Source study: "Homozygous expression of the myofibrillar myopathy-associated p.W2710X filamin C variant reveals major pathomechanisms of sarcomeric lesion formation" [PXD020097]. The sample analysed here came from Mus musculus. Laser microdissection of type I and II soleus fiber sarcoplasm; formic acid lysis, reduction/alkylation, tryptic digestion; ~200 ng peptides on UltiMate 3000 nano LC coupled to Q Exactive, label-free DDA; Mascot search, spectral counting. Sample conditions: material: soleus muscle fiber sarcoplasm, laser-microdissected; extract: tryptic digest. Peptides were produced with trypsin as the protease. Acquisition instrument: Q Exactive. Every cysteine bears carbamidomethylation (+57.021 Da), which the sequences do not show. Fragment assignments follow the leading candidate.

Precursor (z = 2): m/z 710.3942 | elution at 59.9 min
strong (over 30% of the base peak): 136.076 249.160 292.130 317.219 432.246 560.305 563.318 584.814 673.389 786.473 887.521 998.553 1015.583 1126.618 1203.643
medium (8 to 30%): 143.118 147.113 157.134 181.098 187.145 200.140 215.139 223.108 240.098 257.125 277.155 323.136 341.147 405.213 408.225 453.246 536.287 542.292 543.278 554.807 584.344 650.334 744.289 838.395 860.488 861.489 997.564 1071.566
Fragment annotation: 147.113: y1+ +K, 317.219: y3+ +GL, 432.246: y4+ +D, 560.305: y5+ +Q, 673.389: y6+ +L, 786.473: y7+ +L, 887.521: y8+ +T, 1015.583: y9+ +Q, 277.155: b2+ +LY, 405.213: b3+ +Q, 860.488: b7+, 542.292: y5-H2O+, 543.278: y5-NH3+, 997.564: y9-H2O+, 998.553: y9-NH3+, 1126.618: y10-NH3+, 563.318: y10-H2O++, 249.160: a2+, 187.145: int(TL-CO), 215.139: int(TL), 257.125: int(QQ), 292.130: int(YQ), 136.076: Imm-Y
Potential peptides:
1. LYQQTLLQDGLK (prob. 99%)
Calculated mass: 1418.7769 Da
Error: -2.2 ppm
Intensity explained: 73%
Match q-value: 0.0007
Species: Mus musculus